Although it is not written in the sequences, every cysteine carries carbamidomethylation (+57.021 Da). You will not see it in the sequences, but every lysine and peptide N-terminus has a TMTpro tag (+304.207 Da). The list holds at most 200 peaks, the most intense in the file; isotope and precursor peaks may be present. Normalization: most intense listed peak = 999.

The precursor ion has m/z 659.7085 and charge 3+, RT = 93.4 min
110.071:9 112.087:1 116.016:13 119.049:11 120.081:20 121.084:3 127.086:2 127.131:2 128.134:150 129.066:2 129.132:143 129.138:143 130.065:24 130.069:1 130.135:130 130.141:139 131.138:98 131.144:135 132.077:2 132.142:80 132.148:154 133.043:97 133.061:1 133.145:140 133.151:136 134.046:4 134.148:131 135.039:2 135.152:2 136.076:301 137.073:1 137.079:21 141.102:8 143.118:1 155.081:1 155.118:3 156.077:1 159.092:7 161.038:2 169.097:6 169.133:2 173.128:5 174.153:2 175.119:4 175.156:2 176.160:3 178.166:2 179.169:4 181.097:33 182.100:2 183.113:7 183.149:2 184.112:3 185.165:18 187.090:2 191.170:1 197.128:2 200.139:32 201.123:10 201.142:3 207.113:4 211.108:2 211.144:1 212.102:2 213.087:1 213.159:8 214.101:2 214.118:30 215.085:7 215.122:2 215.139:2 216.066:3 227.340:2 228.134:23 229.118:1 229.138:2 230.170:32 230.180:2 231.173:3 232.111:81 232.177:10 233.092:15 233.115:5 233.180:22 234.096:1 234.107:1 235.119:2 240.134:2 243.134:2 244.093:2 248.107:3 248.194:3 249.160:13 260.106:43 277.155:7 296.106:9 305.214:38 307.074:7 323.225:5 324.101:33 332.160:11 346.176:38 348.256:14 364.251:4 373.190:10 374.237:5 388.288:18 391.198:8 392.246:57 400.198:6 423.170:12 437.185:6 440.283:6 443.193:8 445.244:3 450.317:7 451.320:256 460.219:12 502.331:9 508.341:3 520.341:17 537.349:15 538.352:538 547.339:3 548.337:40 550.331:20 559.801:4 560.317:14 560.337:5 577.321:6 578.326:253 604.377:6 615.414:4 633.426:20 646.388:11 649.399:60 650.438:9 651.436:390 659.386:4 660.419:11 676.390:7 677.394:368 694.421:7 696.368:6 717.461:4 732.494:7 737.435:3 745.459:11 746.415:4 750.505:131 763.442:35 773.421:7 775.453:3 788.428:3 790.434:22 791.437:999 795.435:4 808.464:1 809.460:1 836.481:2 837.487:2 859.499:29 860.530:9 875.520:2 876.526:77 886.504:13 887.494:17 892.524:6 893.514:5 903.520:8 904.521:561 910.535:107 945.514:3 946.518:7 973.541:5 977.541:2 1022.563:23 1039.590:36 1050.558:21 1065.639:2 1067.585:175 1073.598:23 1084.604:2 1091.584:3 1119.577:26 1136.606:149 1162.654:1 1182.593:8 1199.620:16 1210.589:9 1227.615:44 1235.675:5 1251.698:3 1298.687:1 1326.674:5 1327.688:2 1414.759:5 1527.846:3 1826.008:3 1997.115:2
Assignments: 451.320 y1, 538.352 y2, 651.436 y3, 750.505 y4, 910.535 y5, 1073.598 y6, 392.246 b1, 578.326 b2, 677.394 b3, 791.437 b4, 904.521 b5, 1067.585 b6, 1227.615 b7, 1326.674 b8, 520.341 y2-18, 633.426 y3-18, 732.494 y4-18, 892.524 y5-18, 893.514 y5-17, 560.317 b2-18, 773.421 b4-18, 886.504 b5-18, 887.494 b5-17, 1050.558 b6-17, 1210.589 b7-17, 364.251 a1, 550.331 a2, 649.399 a3, 763.442 a4, 876.526 a5, 1039.590 a6, 1199.620 a7, 1298.687 a8, 173.128 int. LS-28, 183.113 int. LS-18, 185.165 int. VL-28, 200.139 int. NL-28, 201.123 int. LS, 213.159 int. VL, 214.118 int. VN, 228.134 int. NL, 232.111 int. CV-28, 249.160 int. LY-28, 260.106 int. CV, 277.155 int. LY, 296.106 int. YC-28, 324.101 int. YC, 373.190 int. CVL, 391.198 int. NLY, 400.198 int. WVN, 423.170 int. YCV, 437.185 int. LYC, 460.219 int. CVLS, 133.043 imm C(cam), 136.076 imm Y, 159.092 imm W, 305.214 tag ion, 127.131 tag reporter, 128.134 tag reporter, 129.132 tag reporter, 129.138 tag reporter, 130.135 tag reporter, 130.141 tag reporter, 131.138 tag reporter, 131.144 tag reporter, 132.142 tag reporter, 132.148 tag reporter, 133.145 tag reporter, 133.151 tag reporter, 134.148 tag reporter, 135.152 tag reporter, 137.079 imm Y iso1, 201.142 int. NL-28 iso1, 215.122 int. VN iso1, 229.138 int. NL iso1, 233.115 int. CV-28 iso1, 1327.688 b8 iso1
Putative peptide: SWVNLYCVLSK
Est. probability: 99%
PTMs: only the fixed ones; Elemental formula: C79[13C]14H147N17[15N]4O23S; Theoretical neutral mass: 1976.1050 Da; Share of listed intensity explained: 88%; Backbone bonds with an ion: 10 of 10; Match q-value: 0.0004; Precursor neutral mass: 1976.104 Da; Order not shown by the fragments: none

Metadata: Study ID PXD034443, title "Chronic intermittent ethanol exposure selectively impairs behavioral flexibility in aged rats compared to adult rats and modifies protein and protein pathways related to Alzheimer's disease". Sample from Rattus norvegicus. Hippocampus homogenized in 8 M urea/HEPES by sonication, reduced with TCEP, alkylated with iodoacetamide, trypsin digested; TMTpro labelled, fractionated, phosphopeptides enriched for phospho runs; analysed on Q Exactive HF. Protease used: trypsin. Which instrument? Q Exactive HF.